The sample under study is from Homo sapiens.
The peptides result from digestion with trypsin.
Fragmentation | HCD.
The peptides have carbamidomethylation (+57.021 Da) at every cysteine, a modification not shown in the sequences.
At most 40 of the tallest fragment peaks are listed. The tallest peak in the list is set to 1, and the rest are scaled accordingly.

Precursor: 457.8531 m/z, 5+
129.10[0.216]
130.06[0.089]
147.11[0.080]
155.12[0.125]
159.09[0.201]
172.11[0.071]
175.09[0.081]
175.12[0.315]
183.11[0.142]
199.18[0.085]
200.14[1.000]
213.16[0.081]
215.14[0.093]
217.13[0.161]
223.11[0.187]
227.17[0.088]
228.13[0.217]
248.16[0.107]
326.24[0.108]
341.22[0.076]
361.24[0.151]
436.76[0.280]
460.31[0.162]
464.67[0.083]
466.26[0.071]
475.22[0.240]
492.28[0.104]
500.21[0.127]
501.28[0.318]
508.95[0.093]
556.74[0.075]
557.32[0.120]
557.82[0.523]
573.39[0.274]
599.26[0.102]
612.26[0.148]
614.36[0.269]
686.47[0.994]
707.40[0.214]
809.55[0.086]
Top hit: MIKEQIEWLIEHKYIRR
Certainty: 90%
Modified residues: none
Chemical formula: C105H169N29O26S
Precursor mass error: -9.7 ppm
Intensity explained: 30%
Taxon: Homo sapiens
Precursor neutral mass: 2284.229 Da
Peak assignments:
* 175.12 = y1+ +R
* 436.76 = y6++
* 501.28 = y7++ +E
* 557.82 = y8++ +I
* 614.36 = y9++ +L
* 707.40 = y10++ +W
* 492.28 = y7-H2O++
* 217.13 = a2+
* 159.09 = imm(W)